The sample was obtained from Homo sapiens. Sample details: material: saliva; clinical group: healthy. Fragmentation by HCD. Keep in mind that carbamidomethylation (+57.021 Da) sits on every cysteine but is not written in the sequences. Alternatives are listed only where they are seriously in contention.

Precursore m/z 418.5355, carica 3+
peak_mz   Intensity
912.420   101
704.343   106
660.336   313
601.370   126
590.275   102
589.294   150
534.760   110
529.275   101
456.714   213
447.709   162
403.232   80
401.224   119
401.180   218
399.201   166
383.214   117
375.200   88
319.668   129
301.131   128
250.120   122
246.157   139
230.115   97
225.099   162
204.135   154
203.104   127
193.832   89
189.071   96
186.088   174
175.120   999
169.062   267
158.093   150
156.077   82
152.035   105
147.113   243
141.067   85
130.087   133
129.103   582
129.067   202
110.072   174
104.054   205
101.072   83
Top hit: GQGVN(deam)HAADQAGK
Assignment confidence: firm, 99%
Also possible: none
Modifications: deamidation on N5; Theoretical neutral mass: 1252.5796 Da; Mass error: +4.0 ppm; Protein match: Suprabasin (SBSN, Q6UWP8); Protein positions: 495-507; Observed mass: 1252.585 Da; Residues the ladder does not order: G1-Q2, G3-V4, A8-D9, Q10-A11
Marked peaks: Imm-Q 101.072, Imm-H 110.072, internal AG 129.067, y1-H2O+ 129.103, y1-NH3+ 130.087, y1+ 147.113, a2+ 158.093, b2-NH3+ 169.062, b2+ 186.088, y2+ 204.135, b3-H2O+ 225.099, y8++ 399.201, y4+ 403.232, y9-H2O++ 447.709, y9++ 456.714, y11++ 534.760, y6+ 589.294, y12-NH3++ 590.275, y7+ 660.336, y9+ 912.420